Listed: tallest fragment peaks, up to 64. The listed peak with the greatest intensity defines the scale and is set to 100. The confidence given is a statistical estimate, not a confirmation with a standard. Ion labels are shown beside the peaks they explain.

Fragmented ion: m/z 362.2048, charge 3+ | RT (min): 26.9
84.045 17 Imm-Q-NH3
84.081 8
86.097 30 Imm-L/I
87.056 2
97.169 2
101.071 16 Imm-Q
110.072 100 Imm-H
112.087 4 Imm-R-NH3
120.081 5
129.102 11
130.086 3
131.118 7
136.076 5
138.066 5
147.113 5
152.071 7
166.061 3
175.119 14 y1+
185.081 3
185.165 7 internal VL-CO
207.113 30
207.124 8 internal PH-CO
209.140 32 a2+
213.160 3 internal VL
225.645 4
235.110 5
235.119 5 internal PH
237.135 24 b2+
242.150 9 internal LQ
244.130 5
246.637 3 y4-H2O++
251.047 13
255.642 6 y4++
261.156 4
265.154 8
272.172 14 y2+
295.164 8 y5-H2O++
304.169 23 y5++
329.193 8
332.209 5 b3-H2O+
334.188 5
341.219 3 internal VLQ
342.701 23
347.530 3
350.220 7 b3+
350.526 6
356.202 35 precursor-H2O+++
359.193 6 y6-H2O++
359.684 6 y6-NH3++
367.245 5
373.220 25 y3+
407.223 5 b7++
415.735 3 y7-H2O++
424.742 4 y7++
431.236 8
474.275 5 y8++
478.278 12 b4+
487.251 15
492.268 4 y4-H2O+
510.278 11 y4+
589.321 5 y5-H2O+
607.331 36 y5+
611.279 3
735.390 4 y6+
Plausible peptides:
1. HVLQPHTPR 99%
Monoisotopic mass: 1083.5938 Da
Mass error: -1.1 ppm
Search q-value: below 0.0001
From protein: ubiquitinyl hydrolase 1 (Usp10, Q9W0L7)
Location: 1464-1472
Measured neutral mass: 1083.593 Da
Residues the ladder does not order: none

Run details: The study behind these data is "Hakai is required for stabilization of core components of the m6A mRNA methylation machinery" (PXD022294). The sample originates from Drosophila melanogaster. The protease used was trypsin. Fragmentation: HCD; instrument: Q Exactive Plus.